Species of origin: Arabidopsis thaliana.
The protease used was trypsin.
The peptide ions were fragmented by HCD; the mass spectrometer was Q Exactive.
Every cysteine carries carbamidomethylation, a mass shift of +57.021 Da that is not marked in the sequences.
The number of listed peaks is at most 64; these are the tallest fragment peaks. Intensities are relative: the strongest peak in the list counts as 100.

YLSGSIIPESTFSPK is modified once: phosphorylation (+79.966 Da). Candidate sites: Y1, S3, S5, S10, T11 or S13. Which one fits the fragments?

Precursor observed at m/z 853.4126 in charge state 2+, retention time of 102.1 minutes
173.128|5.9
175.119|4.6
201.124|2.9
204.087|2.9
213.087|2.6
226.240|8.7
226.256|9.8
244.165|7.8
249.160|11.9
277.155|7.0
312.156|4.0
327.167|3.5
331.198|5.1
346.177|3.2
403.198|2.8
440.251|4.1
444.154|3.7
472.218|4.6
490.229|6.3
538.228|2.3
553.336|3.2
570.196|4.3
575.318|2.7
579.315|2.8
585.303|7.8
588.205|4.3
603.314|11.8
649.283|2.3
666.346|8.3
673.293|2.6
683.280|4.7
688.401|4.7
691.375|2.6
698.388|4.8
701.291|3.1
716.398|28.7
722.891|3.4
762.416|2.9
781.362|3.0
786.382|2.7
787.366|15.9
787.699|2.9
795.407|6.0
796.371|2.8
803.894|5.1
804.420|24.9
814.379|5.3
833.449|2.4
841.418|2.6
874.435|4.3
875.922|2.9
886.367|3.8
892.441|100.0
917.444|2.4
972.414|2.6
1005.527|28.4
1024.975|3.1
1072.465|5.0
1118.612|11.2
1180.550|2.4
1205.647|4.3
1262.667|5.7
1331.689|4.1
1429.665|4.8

S3 bears the modification, and the peptide is YLS[Phospho]GSIIPESTFSPK. Agreement with b2 at 277.155 and y13 at 1429.665 is found for S3 but not for Y1. Compatible with b3 at 444.154, y11 at 1205.647 and y12 at 1262.667: S3. Not compatible: S5. The fragment evidence, y8 at 892.441, y9 at 1005.527 and y10 at 1118.612, agrees with S3 but not with S10.

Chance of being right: 0.99
Peak labels: 173.128: int SI-CO | 201.124: int SI | 244.165: y2 | 249.160: a2 | 277.155: b2 | 331.198: y3 | 346.177: b3-H3PO4 | 403.198: b4-H3PO4 | 444.154: b3 | 490.229: b5-H3PO4 | 570.196: b5-H2O | 579.315: y5 | 588.205: b5 | 649.283: int PESTFS | 666.346: y6 | 673.293: a6 | 683.280: b6-H2O | 701.291: b6 | 716.398: b7-H3PO4 | 722.891: y14-H3PO4^2 | 786.382: a7 | 796.371: b7-H2O | 804.420: p-H3PO4^2 | 814.379: b7 | 874.435: y8-H2O | 892.441: y8 | 1005.527: y9 | 1118.612: y10 | 1205.647: y11 | 1262.667: y12 | 1331.689: y13-H3PO4 | 1429.665: y13